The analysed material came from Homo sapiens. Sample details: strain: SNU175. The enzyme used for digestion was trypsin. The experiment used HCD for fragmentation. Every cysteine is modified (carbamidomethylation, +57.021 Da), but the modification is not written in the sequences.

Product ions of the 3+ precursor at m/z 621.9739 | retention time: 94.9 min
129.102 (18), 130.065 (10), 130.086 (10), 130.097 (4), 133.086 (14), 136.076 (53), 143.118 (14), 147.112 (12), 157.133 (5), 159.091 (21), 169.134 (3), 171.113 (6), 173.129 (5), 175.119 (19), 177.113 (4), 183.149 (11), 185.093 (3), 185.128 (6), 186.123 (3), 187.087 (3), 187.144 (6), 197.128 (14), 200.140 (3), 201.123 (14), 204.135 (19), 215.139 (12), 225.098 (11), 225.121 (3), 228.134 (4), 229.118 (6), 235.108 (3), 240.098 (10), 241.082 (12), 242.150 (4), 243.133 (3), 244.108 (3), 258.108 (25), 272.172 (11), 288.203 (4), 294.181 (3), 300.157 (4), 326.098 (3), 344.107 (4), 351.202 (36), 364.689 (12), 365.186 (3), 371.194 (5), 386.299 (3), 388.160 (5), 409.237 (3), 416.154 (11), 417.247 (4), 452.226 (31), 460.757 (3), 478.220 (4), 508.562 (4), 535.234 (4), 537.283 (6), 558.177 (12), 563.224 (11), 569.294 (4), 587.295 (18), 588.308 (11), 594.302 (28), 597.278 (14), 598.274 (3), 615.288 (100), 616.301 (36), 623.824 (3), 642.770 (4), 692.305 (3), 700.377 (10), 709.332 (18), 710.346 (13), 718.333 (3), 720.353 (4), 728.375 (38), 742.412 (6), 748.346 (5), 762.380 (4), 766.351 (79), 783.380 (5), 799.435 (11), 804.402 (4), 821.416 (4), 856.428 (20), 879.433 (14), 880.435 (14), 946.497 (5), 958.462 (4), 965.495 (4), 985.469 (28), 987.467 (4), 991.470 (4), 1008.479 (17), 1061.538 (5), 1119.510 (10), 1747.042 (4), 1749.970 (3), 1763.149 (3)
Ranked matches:
1) HSLNYIQEIGN[Deamidated]GWFGK	0.99
Modifications: deamidation on N11; Intensity explained: 72%; From protein: Serine/threonine-protein kinase LMTK2 (LMTK2, Q8IWU2); Protein positions: 135-150; Order taken from the database: H1-S2, L3-N4
Identified fragments:
- 129.102: y1-H2O
- 130.086: y1-NH3
- 136.076: Imm-Y
- 143.118: internal IG-CO
- 147.112: y1
- 159.091: Imm-W
- 171.113: internal IG
- 173.129: internal SL-CO
- 186.123: y2-H2O
- 200.140: internal LN-CO
- 201.123: internal SL
- 204.135: y2
- 215.139: internal EI-CO
- 225.098: b2
- 228.134: internal LN
- 240.098: internal QE-H2O
- 242.150: internal IQ
- 243.133: internal EI
- 244.108: internal GW
- 258.108: internal QE
- 300.157: internal EIG
- 351.202: y3
- 364.689: b6++
- 371.194: internal IQE
- 416.154: internal GN[Deamidated]GW
- 452.226: b4
- 537.283: y4
- 569.294: b10-H2O++
- 587.295: a5
- 594.302: y5
- 597.278: b5-H2O
- 615.288: b5
- 616.301: precursor-NH3+++
- 692.305: y6-NH3
- 700.377: a6
- 709.332: y6
- 728.375: b6
- 748.346: b13-H2O++
- 766.351: y7
- 856.428: b7
- 879.433: y8
- 880.435: y8 13C
- 985.469: b8
- 1008.479: y9
- 1119.510: y10-NH3